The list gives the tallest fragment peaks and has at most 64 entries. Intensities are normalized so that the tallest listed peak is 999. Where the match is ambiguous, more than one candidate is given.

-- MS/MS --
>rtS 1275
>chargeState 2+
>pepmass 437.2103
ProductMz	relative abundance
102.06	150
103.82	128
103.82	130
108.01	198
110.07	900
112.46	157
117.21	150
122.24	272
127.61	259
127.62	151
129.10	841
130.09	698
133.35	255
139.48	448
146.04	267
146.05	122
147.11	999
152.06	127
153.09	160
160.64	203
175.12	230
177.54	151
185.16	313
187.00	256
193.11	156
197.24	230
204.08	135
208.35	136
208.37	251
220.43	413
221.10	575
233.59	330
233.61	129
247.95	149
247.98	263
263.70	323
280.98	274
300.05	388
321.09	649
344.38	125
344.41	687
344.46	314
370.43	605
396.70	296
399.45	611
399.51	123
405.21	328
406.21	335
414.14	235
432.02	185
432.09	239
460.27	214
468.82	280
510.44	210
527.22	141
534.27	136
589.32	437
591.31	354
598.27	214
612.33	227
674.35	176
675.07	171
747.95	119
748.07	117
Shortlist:
* M[+15.9949]HELAEK	very strong, 99%
PTMs: oxidation on M1; Formula: C36H60N10O13S; Monoisotopic mass: 872.4062 Da; Mass error: -0.2 ppm; Intensity explained: 30%; Cleavages seen: 5 of 6; Order not shown by the fragments: M1-H2
Identified fragments: 102.06: imm E | 110.07: imm H | 129.10: y1-H2O+ | 130.09: y1-NH3+ | 147.11: y1+ | 221.10: b2-CH4SO+ | 405.21: parent-CH4SO++ | 414.14: b3+ | 460.27: y4+ | 527.22: b4+ | 589.32: y5+ | 598.27: b5+

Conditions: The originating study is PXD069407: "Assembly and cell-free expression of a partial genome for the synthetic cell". A multicistronic plasmid carrying several genes relevant to a synthetic cell, forming a partial minimal genome, was expressed in the recombinant PURE cell-free system. Experimental condition: material: cell-free expression reaction (PURE system); time: 16 h at 37 °C; extract: tryptic digest. The digestion used trypsin. The measurements were made on Q Exactive.